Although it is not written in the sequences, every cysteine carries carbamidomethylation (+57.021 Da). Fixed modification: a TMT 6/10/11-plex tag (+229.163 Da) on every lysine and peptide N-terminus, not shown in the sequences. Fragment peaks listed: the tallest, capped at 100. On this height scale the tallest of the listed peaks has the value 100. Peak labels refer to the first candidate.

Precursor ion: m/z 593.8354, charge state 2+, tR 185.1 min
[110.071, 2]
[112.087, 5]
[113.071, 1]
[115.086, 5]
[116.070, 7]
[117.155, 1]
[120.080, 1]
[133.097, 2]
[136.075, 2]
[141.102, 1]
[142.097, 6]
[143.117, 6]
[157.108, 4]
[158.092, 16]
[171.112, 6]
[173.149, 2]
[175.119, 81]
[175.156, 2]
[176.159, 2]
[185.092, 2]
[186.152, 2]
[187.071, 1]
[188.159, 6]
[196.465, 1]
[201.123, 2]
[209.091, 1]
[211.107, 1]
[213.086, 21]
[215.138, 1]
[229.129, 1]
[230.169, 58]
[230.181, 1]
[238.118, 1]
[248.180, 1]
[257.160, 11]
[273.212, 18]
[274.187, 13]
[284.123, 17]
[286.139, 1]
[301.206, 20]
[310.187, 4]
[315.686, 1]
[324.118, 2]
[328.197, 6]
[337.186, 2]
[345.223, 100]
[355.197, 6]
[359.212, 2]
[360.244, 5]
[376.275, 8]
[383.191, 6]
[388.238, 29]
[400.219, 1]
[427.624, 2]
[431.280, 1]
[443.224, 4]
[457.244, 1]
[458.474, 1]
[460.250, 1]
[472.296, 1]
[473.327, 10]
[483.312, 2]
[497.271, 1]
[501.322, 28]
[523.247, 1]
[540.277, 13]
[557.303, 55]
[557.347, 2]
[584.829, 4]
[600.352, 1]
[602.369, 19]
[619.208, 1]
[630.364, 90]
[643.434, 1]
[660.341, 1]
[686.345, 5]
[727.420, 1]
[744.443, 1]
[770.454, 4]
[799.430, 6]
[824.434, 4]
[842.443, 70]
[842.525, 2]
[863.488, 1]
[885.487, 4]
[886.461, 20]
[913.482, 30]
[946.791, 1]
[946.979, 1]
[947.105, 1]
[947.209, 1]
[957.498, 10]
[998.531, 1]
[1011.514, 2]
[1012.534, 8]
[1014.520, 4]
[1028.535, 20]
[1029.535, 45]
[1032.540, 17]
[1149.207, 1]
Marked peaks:
- y1, 175.119
- y2, 274.187
- y3, 345.223
- y4, 460.250
- y5, 557.303
- y6, 686.345
- y7, 799.430
- y7 2+, 400.219
- y8, 886.461
- b1, 301.206
- b2, 388.238
- b3, 501.322
- b4, 630.364
- b5, 727.420
- b6, 842.443
- b7, 913.482
- y1-H2O, 157.108
- y1-NH3, 158.092
- y2-NH3, 257.160
- y3-NH3, 328.197
- y4-NH3, 443.224
- y5-NH3, 540.277
- b3-H2O, 483.312
- b6-H2O, 824.434
- a1, 273.212
- a2, 360.244
- a3, 473.327
- a4, 602.369
- a7, 885.487
- precursor-H2O 2+, 584.829
- internal AV-CO, 143.117
- internal AV, 171.112
- internal PD-CO, 185.092
- internal DA, 187.071
- internal SL, 201.123
- internal PD, 213.086
- internal PDA, 284.123
- internal DAV, 286.139
- internal PDAV, 383.191
- R-NH3 immonium, 112.087
- cleaved tag, 230.169
Best candidate: ASLEPDAVR
Confidence in the match: firm
Modifications: only the fixed ones | Elemental formula: C48[13C]4H88N13[15N]O17 | Calculated mass: 1185.6556 Da | Precursor error: +0.5 ppm | Bonds covered: 8 of 8 | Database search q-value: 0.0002 | Species: Chlamydomonas reinhardtii | Precursor neutral mass: 1185.656 Da | Residues the ladder does not order: none

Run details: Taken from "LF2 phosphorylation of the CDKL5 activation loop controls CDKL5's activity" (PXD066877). The sample material stems from Chlamydomonas reinhardtii. Recorded for this sample: method: TMT 6-plex, Q Exactive Plus. Proteins were digested with trypsin. Ion dissociation was performed by HCD.